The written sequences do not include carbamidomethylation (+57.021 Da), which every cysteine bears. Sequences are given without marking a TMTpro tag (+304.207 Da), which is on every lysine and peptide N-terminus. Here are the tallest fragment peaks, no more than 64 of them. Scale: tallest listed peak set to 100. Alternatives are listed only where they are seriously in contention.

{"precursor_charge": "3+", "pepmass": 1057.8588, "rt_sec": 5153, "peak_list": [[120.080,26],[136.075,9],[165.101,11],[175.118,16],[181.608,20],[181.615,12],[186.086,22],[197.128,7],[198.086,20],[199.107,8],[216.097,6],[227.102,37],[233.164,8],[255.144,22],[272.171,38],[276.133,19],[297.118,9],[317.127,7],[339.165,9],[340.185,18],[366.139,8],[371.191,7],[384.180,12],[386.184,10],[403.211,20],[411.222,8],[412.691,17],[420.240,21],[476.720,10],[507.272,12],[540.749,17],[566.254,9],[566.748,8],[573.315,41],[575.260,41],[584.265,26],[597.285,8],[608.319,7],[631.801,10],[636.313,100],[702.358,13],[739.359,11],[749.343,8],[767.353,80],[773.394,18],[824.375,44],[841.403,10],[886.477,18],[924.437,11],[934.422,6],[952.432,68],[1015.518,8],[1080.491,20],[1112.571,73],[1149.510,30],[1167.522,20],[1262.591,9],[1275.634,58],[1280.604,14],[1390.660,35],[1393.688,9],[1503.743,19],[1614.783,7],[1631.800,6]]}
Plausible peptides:
- DSEMGQQSLLFQIDYPEIAEGIMPR, probability 0.99
Molecular formula: C133[13C]7H220N32[15N]2O45S2
Calculated mass: 3170.5589 Da
Error: -1.4 ppm
Bonds covered: 23 of 24
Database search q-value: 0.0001
Source protein: Splicing factor 3A subunit 2 (SF3A2, Q15428)
Position in protein: 124-148
Measured neutral mass: 3170.555 Da
Order not shown by the fragments: G21-I22
Ion assignments:
  175.118 y1 +R
  272.171 y2 +P
  403.211 y3 +M
  573.315 y5 +GI
  702.358 y6 +E
  773.394 y7 +A
  886.477 y8 +I
  1015.518 y9 +E
  1112.571 y10 +P
  1275.634 y11 +Y
  1390.660 y12 +D
  1503.743 y13 +I
  1631.800 y14 +Q
  420.240 b1 +D
  507.272 b2 +S
  636.313 b3 +E
  767.353 b4 +M
  824.375 b5 +G
  952.432 b6 +Q
  1080.491 b7 +Q
  1167.522 b8 +S
  1280.604 b9 +L
  1393.688 b10 +L
  255.144 y2-NH3
  386.184 y3-NH3
  1614.783 y14-NH3
  749.343 b4-H2O
  934.422 b6-H2O
  1149.510 b8-H2O
  1262.591 b9-H2O
  608.319 a3
  739.359 a4
  924.437 a6
  186.086 internal-GQ
  198.086 internal-QS-H2O
  199.107 internal-PE-CO
  216.097 internal-QS
  227.102 internal-PE
  276.133 internal-FQ
  317.127 internal-MGQ
  340.185 internal-PEI
  371.191 internal-IAEG
  411.222 internal-PEIA
  597.285 internal-PEIAEG
  120.080 immonium F
  136.075 immonium Y

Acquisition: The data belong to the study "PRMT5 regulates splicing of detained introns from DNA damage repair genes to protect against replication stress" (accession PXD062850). The origin of the sample is Homo sapiens. Proteins were cut into peptides with trypsin. Spectra were acquired by HCD fragmentation; the instrument was Orbitrap Eclipse.